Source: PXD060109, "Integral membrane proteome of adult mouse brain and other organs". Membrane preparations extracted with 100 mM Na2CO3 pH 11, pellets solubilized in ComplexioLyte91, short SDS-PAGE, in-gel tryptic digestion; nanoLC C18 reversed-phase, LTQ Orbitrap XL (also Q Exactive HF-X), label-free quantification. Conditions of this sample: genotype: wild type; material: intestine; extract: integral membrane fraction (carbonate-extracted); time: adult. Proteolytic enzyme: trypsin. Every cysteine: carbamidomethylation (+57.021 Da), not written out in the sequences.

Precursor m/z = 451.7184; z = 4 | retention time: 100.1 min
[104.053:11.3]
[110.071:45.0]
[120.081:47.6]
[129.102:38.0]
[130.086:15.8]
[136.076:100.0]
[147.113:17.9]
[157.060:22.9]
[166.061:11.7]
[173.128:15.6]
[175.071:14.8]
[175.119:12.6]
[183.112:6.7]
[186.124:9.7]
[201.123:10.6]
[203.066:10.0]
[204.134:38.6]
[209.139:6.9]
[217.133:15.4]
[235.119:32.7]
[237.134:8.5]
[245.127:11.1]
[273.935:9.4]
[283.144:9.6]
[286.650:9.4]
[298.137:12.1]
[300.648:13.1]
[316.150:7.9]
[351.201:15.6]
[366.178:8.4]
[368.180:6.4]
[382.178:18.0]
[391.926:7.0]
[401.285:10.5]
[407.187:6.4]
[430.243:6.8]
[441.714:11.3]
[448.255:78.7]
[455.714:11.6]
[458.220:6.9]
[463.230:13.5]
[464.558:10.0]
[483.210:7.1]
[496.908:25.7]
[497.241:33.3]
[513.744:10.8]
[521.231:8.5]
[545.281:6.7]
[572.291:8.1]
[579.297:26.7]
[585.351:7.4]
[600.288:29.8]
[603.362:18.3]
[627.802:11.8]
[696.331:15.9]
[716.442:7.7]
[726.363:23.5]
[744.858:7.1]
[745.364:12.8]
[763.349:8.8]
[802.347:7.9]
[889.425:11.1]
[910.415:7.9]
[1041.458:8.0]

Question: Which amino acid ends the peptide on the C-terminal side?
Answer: Residue: lysine (K).

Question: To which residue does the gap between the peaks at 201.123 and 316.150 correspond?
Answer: It works out to 115.027, which fits aspartate (D) (residue mass 115.027).

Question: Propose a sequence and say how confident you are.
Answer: ISDPHVEHYFMPFGK, probability 99%

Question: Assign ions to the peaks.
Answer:
M immonium: 104.053
H immonium: 110.071
F immonium: 120.081
y1-H2O: 129.102
y1-NH3: 130.086
Y immonium: 136.076
y1: 147.113
a2: 173.128
internal-SD-CO: 175.071
b2-H2O: 183.112
y2-H2O: 186.124
b2: 201.123
internal-SD: 203.066
y2: 204.134
internal-HV-CO: 209.139
internal-PF-CO: 217.133
internal-PH: 235.119
internal-HV: 237.134
internal-PF: 245.127
b3-H2O: 298.137
b3: 316.150
y3: 351.201
internal-HVE: 366.178
y4-H2O: 430.243
y4: 448.255
b8(2+): 458.220
internal-PHVE: 463.230
y11(3+): 464.558
y12(3+): 496.908
y12(3+) 13C: 497.241
y8(2+): 513.744
y5: 579.297
internal-PHVEH: 600.288
y10(2+): 627.802
y11(2+): 696.331
y6: 726.363
y12(2+): 744.858
internal-PHVEHY: 763.349
y7: 889.425